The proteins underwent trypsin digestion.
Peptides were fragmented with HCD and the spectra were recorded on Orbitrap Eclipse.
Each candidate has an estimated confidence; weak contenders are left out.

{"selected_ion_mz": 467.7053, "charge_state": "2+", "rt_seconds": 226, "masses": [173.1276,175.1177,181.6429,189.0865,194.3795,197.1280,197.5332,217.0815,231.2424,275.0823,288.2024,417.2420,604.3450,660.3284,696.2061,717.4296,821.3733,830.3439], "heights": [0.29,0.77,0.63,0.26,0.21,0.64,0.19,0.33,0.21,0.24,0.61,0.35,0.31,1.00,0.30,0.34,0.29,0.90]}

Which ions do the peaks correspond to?
m/z 660.3284: y5
m/z 175.1177: y1
m/z 288.2024: y2
m/z 417.2420: y3
m/z 275.0823: b2

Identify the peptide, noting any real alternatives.
NC[Carbamidomethyl]NEELR (very high, 98%)

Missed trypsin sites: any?
No.

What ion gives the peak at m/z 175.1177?
m/z 175.1177 is assigned as y1, that is, the last residue (R), charge 1+.

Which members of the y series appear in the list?
y1, y2, y3 and y5.